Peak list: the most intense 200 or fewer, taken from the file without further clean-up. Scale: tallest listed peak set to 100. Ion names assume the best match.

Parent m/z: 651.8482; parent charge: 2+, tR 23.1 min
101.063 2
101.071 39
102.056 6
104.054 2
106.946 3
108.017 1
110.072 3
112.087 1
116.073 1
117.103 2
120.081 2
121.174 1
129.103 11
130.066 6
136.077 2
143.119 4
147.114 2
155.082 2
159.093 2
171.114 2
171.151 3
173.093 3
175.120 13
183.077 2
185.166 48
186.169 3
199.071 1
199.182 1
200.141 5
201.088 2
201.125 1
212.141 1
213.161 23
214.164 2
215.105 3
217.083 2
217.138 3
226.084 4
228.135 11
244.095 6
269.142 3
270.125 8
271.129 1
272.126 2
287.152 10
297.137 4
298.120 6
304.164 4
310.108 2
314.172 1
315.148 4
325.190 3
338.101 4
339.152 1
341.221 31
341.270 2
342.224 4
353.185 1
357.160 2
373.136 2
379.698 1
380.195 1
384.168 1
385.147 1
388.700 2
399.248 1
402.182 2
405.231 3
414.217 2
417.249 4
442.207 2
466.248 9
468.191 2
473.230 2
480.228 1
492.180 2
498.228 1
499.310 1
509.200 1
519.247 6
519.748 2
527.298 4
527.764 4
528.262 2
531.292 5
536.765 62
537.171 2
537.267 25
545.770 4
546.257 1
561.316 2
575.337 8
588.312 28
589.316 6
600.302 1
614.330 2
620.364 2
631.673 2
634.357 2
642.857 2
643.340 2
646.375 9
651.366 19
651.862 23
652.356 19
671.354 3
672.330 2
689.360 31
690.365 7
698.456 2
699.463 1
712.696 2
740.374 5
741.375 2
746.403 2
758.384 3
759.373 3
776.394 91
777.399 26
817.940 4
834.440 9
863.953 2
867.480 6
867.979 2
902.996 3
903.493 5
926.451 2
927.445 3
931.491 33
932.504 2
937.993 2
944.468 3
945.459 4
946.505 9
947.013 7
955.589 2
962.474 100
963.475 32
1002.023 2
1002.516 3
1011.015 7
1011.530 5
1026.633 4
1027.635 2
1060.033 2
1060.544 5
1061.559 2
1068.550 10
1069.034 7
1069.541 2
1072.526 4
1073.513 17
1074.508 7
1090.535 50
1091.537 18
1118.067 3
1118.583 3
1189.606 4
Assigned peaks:
mz,ion
175.120,y1 +R
304.164,y2 +E
417.249,y3 +L
531.292,y4 +N
588.312,y5 +G
689.360,y6 +T
776.394,y7 +S
388.700,y7^2
962.474,y8 +W
1090.535,y9 +Q
545.770,y9^2
1189.606,y10 +V
213.161,b2 +LV
341.221,b3 +Q
527.298,b4 +W
614.330,b5 +S
671.354,y6-H2O
672.330,y6-NH3
758.384,y7-H2O
759.373,y7-NH3
379.698,y7-H2O^2
944.468,y8-H2O
473.230,y8-NH3^2
1072.526,y9-H2O
1073.513,y9-NH3
536.765,y9-H2O^2
185.166,a2
643.340,precursor-NH3^2
200.141,int(VQ-CO)
228.135,int(VQ)
287.152,int(QW-CO)
315.148,int(QW)
384.168,int(QWS-H2O)
402.182,int(QWS)
414.217,int(VQW)
101.071,imm(Q)
102.056,imm(E)
112.087,imm(R-NH3)
159.093,imm(W)
186.169,a2+i
214.164,b2+i
342.224,b3+i
537.267,y9-H2O^2+i
589.316,y5+i
690.365,y6+i
777.399,y7+i
963.475,y8+i
1074.508,y9-NH3+i
1091.537,y9+i
ID: LVQWSTGNLER
Probability: 0.99
Could also be: -
Mods: none; Theoretical neutral mass: 1301.6728 Da; Precursor mass error: +6.9 ppm; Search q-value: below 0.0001; Source protein: Na+/Pi-cotransporter protein (DEACI_1305, A0A8S0WF42); Position in protein: 251-261; Taxon: Acididesulfobacillus acetoxydans
Probable second peptide in the scan: ENEPGMAGIVMR, charge 2, m/z 652.31; its peaks: b2 244.095, b3 373.136, y3 405.231, y5 575.337, y6 646.375, y8 834.440, y9 931.491

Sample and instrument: Sampled organism(s): Acididesulfobacillus acetoxydans. Peptides were produced with trypsin as the protease. The instrument in this experiment was Orbitrap Exploris 480; ions were fragmented by HCD.